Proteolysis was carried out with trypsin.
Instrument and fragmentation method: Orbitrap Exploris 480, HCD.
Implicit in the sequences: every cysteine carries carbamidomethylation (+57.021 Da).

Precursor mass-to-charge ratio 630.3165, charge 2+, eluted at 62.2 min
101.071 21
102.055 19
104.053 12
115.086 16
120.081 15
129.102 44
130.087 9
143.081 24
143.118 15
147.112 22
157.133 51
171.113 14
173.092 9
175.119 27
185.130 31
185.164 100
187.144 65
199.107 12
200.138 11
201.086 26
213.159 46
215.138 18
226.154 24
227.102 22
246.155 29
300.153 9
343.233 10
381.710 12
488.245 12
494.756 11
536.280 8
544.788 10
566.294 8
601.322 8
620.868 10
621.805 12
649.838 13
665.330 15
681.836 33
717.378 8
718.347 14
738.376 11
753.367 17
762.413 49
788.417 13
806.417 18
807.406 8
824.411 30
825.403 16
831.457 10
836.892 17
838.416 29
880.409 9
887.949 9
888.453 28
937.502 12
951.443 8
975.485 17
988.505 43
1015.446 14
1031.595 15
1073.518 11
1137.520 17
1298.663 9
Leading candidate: AAEPEPVEYVR
Estimated probability: 99%
Other contenders: none close
Molecular formula: C56H86N14O19; Calculated monoisotopic mass: 1258.6194 Da; Share of listed intensity explained: 17%; Residues the ladder does not order: P4-E5, P6-V7, E8-V10
Explained peaks: 175.119 is y1, 566.294 is y4, 762.413 is y6, 381.710 is y6++, 988.505 is y8, 494.756 is y8++, 143.081 is b2, 115.086 is a2, 621.805 is precursor-NH3++, 102.055 is imm E